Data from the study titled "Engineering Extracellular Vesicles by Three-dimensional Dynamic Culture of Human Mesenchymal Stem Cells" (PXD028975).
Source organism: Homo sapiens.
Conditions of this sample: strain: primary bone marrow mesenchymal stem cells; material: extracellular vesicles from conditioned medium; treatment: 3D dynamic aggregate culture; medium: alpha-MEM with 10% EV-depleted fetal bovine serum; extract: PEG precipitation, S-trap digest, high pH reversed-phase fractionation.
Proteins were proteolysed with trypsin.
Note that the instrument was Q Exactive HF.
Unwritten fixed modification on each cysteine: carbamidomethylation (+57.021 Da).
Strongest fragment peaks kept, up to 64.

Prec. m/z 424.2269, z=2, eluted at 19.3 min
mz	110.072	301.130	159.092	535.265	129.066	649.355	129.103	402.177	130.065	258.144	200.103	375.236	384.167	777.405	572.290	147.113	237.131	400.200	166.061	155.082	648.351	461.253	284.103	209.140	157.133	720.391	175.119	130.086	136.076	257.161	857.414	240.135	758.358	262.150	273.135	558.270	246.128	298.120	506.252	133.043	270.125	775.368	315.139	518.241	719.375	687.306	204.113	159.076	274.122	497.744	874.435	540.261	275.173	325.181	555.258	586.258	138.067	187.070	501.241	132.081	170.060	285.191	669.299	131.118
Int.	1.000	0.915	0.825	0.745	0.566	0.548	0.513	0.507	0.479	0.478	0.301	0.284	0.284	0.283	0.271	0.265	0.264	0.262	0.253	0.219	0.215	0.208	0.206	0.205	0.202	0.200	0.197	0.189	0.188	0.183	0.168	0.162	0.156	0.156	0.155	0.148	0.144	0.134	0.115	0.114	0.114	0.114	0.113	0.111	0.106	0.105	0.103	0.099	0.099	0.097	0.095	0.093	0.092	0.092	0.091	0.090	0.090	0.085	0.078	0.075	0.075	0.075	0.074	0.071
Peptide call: AGALCLSR (99%)
Mods: only the fixed ones
Formula: C34H62N12O11S
Backbone bonds with an ion: 6 of 7
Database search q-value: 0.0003
Protein match: Alpha-2-macroglobulin (A2M, Q7SIH1)
Measured neutral mass: 846.439 Da
Residues the ladder does not order: A1-G2
Labelled peaks:
- y1+, 175.12
- y2+, 262.15
- y3+, 375.24
- y4+, 535.27
- y5+, 648.35
- b2+, 129.07
- b3+, 200.10
- y4-NH3+, 518.24
- immonium C(cam), 133.04